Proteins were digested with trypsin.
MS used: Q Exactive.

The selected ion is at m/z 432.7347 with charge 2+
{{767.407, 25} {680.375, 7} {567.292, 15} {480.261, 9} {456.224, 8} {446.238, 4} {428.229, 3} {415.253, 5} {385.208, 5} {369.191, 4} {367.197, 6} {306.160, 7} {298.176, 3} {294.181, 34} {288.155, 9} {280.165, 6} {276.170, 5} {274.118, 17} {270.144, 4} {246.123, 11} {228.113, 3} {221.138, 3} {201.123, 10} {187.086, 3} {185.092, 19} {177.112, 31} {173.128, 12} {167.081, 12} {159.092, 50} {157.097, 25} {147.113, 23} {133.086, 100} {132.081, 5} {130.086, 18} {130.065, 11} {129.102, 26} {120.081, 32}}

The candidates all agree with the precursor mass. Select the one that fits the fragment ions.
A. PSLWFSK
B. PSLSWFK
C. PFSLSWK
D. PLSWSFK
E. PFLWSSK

B
b and y ions with a match: 6 for A, 9 for B, 2 for C, 5 for D and 2 for E.

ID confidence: almost certain, 99%
Ion assignments: 120.081 [imm F]; 129.102 [y1-H2O]; 130.086 [y1-NH3]; 147.113 [y1]; 157.097 [a2]; 159.092 [imm W]; 167.081 [b2-H2O]; 173.128 [int. SL-CO]; 185.092 [b2]; 201.123 [int. SL]; 246.123 [int. SW-CO]; 270.144 [int. SLS-H2O]; 274.118 [int. SW]; 276.170 [y2-H2O]; 280.165 [b3-H2O]; 288.155 [int. SLS]; 294.181 [y2]; 298.176 [b3]; 367.197 [b4-H2O]; 385.208 [b4]; 480.261 [y3]; 567.292 [y4]; 680.375 [y5]; 767.407 [y6]